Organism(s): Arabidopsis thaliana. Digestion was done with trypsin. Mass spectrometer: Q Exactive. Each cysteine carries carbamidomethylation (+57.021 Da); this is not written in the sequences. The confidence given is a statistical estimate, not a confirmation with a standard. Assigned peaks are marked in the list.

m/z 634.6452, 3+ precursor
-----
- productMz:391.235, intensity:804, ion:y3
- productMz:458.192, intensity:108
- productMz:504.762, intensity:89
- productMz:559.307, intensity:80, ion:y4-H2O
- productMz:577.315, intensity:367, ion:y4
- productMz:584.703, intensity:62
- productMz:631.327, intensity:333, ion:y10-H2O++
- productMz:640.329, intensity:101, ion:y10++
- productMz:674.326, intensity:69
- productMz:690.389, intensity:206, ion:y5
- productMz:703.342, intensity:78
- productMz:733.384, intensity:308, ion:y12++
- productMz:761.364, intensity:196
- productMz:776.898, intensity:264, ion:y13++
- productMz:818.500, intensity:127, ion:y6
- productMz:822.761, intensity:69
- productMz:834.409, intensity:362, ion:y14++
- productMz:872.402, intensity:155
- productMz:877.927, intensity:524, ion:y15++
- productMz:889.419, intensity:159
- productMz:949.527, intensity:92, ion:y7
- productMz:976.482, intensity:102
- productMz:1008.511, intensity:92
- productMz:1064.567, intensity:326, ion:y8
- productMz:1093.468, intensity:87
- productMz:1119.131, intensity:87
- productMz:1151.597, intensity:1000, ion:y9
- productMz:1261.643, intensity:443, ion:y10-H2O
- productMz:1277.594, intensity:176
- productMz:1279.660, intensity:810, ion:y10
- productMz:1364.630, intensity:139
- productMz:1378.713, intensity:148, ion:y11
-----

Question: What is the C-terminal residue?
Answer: Residue: lysine (K).

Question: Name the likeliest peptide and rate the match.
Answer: FSDSSVQSDMKLWPFK
Certainty: very high

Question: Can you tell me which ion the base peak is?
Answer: The ion y9 accounts for m/z 1151.597: the last 9 residues (SDMKLWPFK), charge 1+.